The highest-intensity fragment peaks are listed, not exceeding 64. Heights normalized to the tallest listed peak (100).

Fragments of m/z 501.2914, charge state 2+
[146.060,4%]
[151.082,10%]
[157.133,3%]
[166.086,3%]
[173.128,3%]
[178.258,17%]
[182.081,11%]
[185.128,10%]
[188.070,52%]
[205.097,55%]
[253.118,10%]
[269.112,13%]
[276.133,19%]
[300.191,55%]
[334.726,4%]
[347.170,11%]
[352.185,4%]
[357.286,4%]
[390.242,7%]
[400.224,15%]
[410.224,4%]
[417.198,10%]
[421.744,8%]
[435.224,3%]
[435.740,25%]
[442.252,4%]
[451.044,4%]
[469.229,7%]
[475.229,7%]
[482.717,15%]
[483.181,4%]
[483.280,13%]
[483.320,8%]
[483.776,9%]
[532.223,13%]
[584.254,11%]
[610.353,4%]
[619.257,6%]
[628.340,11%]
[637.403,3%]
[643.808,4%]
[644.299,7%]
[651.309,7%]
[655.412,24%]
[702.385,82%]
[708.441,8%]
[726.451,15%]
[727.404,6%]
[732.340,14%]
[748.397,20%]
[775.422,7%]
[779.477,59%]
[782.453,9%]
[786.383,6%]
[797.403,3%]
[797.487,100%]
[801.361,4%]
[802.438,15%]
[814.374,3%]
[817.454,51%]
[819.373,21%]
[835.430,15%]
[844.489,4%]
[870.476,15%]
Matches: {"LATKIQAAW": "99%"}
Modified residues: none
Monoisotopic mass: 1000.5706 Da
Explained intensity: 44%
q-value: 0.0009
From protein: Unconventional myosin-Ic (MYO1C, O00159)
Location: 737-745
Organism: Homo sapiens
Residues whose order the peaks leave open: L1-A2, T3-I5
Peak identities: 157.133 = a2 | 185.128 = b2 | 205.097 = y1 | 276.133 = y2 | 347.170 = y3 | 390.242 = b8-H2O++ | 400.224 = y7-H2O++ | 435.740 = y8-H2O++ | 475.229 = y4 | 637.403 = b6-H2O | 655.412 = b6 | 708.441 = b7-H2O | 726.451 = b7 | 779.477 = b8-H2O | 797.487 = b8 | 817.454 = y7 | 870.476 = y8-H2O

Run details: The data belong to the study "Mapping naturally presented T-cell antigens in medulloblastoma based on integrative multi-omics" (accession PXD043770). The sample was prepared from Homo sapiens. Sample details: material: brain tumor tissue; clinical group: medulloblastoma; extract: HLA class I immunoprecipitation (W6/32). Measurement was carried out with no protease digestion. Instrument: Orbitrap Fusion Lumos (fragmentation by CID).